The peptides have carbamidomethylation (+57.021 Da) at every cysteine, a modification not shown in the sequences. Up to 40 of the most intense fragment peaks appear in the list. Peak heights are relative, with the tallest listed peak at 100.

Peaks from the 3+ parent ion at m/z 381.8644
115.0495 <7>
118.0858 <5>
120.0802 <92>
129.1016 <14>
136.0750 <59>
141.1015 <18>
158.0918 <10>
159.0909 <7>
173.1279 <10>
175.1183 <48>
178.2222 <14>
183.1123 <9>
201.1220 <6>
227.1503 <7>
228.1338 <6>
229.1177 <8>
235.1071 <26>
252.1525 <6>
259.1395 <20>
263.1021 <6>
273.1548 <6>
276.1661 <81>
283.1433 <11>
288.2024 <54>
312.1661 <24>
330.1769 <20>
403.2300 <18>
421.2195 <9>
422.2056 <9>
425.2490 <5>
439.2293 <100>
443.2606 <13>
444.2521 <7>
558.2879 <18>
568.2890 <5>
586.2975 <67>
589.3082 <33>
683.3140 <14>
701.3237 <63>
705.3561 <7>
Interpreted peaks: 175.1183 y1+ +R, 276.1661 y2+ +T, 439.2293 y3+ +Y, 586.2975 y4+ +F, 701.3237 y5+ +D, 330.1769 b2+ +K[+114.0429]S, 443.2606 b3+ +L, 558.2879 b4+ +D, 705.3561 b5+ +F, 158.0918 y1-NH3+, 259.1395 y2-NH3+, 421.2195 y3-H2O+, 422.2056 y3-NH3+, 568.2890 y4-H2O+, 683.3140 y5-H2O+, 312.1661 b2-H2O+, 425.2490 b3-H2O+, 173.1279 internal SL-CO, 183.1123 internal SL-H2O, 201.1220 internal SL, 229.1177 internal LD, 235.1071 internal DF-CO, 263.1021 internal DF, 120.0802 immonium F, 136.0750 immonium Y
Candidate: K[+114.0429]SLDFYTR
Conf.: 0.99
Modified residues: a diglycine remnant of ubiquitin on K1
Calculated monoisotopic mass: 1142.5720 Da
Share of listed intensity explained: 77%
Bonds covered: 6 of 7
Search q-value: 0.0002
Protein match: Lactoylglutathione lyase (GLO1, Q04760)
Protein positions: 44-51
Organism: Homo sapiens
Neutral mass: 1142.571 Da
Residues whose order the peaks leave open: K1-S2

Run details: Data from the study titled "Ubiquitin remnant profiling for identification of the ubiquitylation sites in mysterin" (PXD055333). The sample was sourced from Homo sapiens. Experimental condition: strain: HEK293T; material: cells; genotype: mysterin wild type overexpression; extract: K-ε-GG ubiquitin remnant peptide enrichment. Proteins were subjected to digestion with trypsin. MS instrument: Orbitrap Fusion Lumos | fragmentation: HCD.